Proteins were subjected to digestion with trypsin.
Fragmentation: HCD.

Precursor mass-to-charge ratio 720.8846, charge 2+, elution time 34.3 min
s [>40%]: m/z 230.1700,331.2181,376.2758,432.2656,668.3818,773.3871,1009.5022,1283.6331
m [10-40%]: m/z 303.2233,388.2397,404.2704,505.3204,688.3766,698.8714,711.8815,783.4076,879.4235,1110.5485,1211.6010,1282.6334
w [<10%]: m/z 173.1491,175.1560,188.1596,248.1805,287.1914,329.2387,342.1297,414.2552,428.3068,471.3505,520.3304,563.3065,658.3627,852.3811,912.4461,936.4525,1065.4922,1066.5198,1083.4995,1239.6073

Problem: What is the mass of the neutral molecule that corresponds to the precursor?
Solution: Computed: 1439.755 Da. Method: (m/z − 1.00728) × 2.

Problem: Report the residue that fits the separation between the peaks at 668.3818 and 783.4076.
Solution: For a gap of 115.0258, the match is aspartate (D), with residue mass 115.0269.

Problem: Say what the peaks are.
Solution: 230.1700 is cleaved tag, 303.2233 is a1, 331.2181 is b1, 342.1297 is internal PED, 376.2758 is y1, 404.2704 is a2, 414.2552 is b2-H2O, 432.2656 is b2, 505.3204 is y2, 658.3627 is b4, 668.3818 is y3, 711.8815 is prec-H2O²⁺, 773.3871 is b5, 783.4076 is y4, 912.4461 is y5, 936.4525 is b6, 1009.5022 is y6, 1065.4922 is b7, 1110.5485 is y7

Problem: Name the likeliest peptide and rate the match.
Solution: [TMT6plex]-TTPEDYEK[TMT6plex] (confidence 0.99)